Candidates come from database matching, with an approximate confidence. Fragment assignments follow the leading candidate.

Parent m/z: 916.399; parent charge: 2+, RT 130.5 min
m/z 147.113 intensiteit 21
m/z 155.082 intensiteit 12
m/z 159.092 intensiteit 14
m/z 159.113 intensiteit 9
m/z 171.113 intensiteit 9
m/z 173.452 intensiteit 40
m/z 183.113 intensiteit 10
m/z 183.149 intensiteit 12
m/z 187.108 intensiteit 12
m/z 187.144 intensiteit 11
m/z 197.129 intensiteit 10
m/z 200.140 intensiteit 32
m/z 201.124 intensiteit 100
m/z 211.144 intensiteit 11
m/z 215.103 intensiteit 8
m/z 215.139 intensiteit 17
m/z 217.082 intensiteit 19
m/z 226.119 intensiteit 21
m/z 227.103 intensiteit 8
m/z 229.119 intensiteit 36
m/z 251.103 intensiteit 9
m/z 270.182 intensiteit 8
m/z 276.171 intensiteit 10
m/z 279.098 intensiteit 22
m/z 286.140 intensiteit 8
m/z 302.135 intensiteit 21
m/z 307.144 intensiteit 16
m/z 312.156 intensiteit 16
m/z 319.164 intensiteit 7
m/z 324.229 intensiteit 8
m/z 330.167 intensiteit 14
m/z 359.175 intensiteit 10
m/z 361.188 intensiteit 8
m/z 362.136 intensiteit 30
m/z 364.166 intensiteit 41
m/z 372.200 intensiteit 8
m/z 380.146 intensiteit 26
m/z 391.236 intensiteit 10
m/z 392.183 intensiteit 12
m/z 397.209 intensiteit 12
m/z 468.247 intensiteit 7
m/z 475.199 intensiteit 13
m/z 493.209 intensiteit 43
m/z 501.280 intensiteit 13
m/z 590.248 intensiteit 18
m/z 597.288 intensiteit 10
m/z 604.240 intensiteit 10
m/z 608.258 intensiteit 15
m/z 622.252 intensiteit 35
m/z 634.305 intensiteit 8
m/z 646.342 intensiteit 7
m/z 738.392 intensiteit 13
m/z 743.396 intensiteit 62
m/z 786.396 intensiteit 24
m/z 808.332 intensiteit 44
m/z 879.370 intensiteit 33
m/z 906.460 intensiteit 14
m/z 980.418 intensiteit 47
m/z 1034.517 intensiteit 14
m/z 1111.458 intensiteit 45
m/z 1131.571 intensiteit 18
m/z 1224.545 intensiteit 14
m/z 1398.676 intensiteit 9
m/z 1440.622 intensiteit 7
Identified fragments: 147.113 y1+; 307.144 y2+; 364.166 y3+; 493.209 y4+; 622.252 y5+; 808.332 y6+; 879.370 y7+; 980.418 y8+; 1111.458 y9+; 1224.545 y10+; 1440.622 y12+; 229.119 b2+; 392.183 b3+; 608.258 b5+; 475.199 y4-H2O+; 604.240 y5-H2O+; 590.248 b5-H2O+; 201.124 a2+; 187.144 internal TL-CO; 197.129 internal TL-H2O; 215.139 internal TL; 217.082 internal DT; 251.103 internal YD-CO; 279.098 internal YD; 312.156 internal DTL-H2O; 330.167 internal DTL; 359.175 internal TAW; 362.136 internal YDT-H2O; 380.146 internal YDT; 159.092 imm W
Potential peptides: {"DIYDTLMTAWEEGC(cam)K": "high"}
Modified residues: carbamidomethylation on C14; Molecular formula: C79H118N18O28S2; Monoisotopic mass: 1830.7804 Da; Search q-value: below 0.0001; Protein: Ribonucleoside-diphosphate reductase (HMPREF0397_1717, D5RET2); Organism: Fusobacterium nucleatum; Residues whose order the peaks leave open: D1-I2, D4-T5

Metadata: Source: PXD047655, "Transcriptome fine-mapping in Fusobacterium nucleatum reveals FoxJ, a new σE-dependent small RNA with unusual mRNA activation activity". The sample was taken from Fusobacterium nucleatum subsp. nucleatum ATCC 23726. Sample conditions: strain: ATCC 23726; material: cells; genome: NZ_CP028109.1. Protein cleavage by trypsin. Note that the data were acquired on Orbitrap Fusion with HCD fragmentation.